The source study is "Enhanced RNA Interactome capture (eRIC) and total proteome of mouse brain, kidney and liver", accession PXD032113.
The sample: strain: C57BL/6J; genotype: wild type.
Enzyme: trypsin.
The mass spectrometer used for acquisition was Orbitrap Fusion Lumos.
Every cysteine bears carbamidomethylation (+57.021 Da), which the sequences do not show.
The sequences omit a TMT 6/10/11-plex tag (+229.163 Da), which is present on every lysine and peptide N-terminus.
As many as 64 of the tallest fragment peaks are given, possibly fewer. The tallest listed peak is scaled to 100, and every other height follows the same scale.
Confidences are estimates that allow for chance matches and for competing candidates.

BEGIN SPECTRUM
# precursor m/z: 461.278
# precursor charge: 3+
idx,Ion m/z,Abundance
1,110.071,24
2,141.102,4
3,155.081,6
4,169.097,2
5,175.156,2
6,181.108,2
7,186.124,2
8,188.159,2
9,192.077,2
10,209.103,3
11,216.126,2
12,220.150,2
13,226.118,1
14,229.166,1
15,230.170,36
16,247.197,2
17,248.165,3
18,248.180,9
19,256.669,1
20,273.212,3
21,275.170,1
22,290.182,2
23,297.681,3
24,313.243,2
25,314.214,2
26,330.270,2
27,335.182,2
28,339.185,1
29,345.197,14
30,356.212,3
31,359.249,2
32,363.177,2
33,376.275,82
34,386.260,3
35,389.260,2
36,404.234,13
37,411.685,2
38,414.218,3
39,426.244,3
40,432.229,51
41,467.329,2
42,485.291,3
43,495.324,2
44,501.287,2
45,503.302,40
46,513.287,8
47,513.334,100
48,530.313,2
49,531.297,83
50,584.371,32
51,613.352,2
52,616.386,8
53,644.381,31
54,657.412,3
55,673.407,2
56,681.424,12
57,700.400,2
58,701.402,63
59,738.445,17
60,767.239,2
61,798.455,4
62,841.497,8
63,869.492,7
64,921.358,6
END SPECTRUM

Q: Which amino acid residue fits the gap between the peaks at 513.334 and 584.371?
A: It works out to 71.037, which fits alanine (A) (residue mass 71.037).

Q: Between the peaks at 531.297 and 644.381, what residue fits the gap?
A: That is a gap of 113.084, so it matches leucine or isoleucine (L/I) (residue mass 113.084).

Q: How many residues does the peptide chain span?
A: Residue count: 9.

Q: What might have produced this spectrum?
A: DSVLGPAHK
Confidence: 99%

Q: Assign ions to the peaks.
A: 376.275 y1+ +K, 513.334 y2+ +H, 584.371 y3+ +A, 681.424 y4+ +P, 738.445 y5+ +G, 345.197 b1+ +D, 432.229 b2+ +S, 531.297 b3+ +V, 644.381 b4+ +L, 701.402 b5+ +G, 798.455 b6+ +P, 869.492 b7+ +A, 359.249 y1-NH3+, 495.324 y2-H2O+, 414.218 b2-H2O+, 513.287 b3-H2O+, 404.234 a2+, 503.302 a3+, 616.386 a4+, 673.407 a5+, 841.497 a7+, 141.102 internal-PA-CO, 155.081 internal-GP, 169.097 internal-PA, 181.108 internal-AH-CO, 209.103 internal-AH, 226.118 internal-GPA, 363.177 internal-GPAH, 110.071 immonium H, 230.170 intact tag

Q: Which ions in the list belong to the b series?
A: b1, b2, b3, b4, b5, b6 and b7.